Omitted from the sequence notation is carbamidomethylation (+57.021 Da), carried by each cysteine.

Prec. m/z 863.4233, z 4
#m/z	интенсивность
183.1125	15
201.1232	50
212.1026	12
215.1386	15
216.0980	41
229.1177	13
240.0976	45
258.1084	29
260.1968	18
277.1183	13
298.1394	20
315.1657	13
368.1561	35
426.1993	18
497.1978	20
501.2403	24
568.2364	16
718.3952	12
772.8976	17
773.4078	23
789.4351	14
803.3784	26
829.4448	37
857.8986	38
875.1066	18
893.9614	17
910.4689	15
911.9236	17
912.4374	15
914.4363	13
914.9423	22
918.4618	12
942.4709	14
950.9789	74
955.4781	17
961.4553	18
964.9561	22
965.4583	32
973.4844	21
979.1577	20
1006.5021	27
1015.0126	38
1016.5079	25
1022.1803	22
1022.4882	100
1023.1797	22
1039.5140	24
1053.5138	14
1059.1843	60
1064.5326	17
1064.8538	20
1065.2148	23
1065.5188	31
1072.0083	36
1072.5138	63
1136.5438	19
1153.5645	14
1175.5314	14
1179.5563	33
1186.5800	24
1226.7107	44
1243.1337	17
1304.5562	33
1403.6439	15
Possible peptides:
1. EQQEAIEHIDEVQNEIDRLNEQASEEILK picked at isotope +1 [90%]
Elemental formula: C144H233N41O57
Calculated mass: 3448.6594 Da
Backbone bonds with an ion: 14 of 28
Neutral mass: 3449.664 Da (M+1 peak)
Order not shown by the fragments: E1-Q2, I6-H8, D10-V12, D17-Q22, S24-I27, L28-K29
Fragment assignments:
260.1968 y2
718.3952 y6
789.4351 y7
772.8976 y13++
829.4448 y14++
893.9614 y15++
950.9789 y16++
1015.0126 y17++
1186.5800 y20++
1243.1337 y21++
955.4781 y24+++
979.1577 y25+++
1022.1803 y26+++
1064.8538 y27+++
258.1084 b2
942.4709 y16-NH3++
1006.5021 y17-NH3++
240.0976 b2-H2O
368.1561 b3-H2O
497.1978 b4-H2O
568.2364 b5-H2O
1175.5314 b10-H2O
1403.6439 b12-H2O
1136.5438 b19-H2O++

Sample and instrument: Organism(s): Homo sapiens. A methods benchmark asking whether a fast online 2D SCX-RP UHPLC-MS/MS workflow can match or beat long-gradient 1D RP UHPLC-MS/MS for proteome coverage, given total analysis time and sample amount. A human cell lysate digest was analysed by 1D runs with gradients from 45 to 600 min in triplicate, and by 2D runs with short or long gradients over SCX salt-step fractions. The sample: material: cell lysate tryptic digest; method: 1D RP UHPLC-MS/MS, 45 min gradient. Digestion enzyme: trypsin. Fragmentation used: HCD.